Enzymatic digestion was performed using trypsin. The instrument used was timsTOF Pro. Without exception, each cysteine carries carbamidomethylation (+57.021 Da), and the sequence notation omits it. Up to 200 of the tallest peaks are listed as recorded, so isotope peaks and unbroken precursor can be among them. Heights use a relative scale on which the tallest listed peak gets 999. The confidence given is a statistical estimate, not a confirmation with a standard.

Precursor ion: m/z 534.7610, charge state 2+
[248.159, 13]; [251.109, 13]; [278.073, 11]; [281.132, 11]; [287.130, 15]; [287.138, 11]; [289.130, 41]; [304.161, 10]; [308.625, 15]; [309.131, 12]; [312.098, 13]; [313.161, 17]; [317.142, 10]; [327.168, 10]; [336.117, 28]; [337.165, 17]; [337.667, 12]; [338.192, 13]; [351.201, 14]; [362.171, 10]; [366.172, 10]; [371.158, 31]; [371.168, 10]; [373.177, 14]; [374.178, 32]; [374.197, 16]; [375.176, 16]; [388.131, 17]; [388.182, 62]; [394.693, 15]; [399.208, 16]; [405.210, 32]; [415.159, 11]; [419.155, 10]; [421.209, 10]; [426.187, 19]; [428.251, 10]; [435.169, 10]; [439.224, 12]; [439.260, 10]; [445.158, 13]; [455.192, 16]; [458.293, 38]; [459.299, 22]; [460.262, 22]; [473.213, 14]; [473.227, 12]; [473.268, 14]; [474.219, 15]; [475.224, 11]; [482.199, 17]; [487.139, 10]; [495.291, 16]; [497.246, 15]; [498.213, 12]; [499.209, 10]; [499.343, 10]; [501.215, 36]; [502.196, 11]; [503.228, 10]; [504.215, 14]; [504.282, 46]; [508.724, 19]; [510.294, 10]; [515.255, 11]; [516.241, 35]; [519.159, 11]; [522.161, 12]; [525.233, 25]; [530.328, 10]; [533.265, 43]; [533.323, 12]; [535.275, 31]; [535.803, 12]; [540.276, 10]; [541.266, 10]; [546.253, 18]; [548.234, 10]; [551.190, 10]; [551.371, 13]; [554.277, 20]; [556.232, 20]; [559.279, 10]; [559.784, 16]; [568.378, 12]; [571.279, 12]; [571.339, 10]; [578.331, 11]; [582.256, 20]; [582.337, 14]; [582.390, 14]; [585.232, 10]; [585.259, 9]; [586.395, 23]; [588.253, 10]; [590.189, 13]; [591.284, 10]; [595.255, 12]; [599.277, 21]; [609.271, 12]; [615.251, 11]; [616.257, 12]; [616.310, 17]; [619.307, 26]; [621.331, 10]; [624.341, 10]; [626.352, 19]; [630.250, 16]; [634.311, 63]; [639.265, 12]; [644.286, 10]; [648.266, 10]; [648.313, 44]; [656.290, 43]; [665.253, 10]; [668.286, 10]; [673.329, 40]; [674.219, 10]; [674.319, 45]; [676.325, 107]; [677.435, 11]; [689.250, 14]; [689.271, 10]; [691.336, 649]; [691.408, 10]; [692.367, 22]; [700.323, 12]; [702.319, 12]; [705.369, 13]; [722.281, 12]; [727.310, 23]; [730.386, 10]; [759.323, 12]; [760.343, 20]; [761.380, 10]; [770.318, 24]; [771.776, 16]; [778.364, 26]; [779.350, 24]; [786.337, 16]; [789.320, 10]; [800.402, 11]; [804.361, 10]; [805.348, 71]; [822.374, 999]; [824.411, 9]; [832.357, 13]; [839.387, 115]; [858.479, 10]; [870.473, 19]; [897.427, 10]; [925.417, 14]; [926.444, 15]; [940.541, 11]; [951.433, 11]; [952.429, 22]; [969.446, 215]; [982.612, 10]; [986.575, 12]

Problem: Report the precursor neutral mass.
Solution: 1067.507 Da [(m/z − 1.00728) × 2].

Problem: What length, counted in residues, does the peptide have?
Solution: A total of 9 residues.

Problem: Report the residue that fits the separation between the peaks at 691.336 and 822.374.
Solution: A difference of 131.038 is observed; it matches methionine (M), residue mass 131.040.

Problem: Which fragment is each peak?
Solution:
822.374,y7
691.336,y6
969.446,y8
805.348,y7-NH3
634.311,y5
388.182,y3-NH3
674.319,y6-NH3
673.329,y6-H2O
516.241,y4-NH3
405.210,y3
952.429,y8-NH3
337.165,y6-H2O++
616.310,y5-H2O
287.130,y2-NH3
337.667,y6-H2O++ isotope
515.255,y4-H2O
951.433,y8-H2O
304.161,y2
804.361,y7-H2O

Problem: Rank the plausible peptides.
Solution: VFMGTQTER
Conf.: 0.99
Competing matches: none found

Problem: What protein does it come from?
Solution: Plasminogen (A0A8C7VDQ1, Oncorhynchus mykiss), residues 645 to 653; number of other genes with the same peptide: 9.

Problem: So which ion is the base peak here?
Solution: At m/z 822.374 the ion is y7, which denotes the last 7 residues (MGTQTER), charge 1+.

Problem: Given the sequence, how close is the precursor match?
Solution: +0.4 ppm, based on a calculated m/z of 534.7608.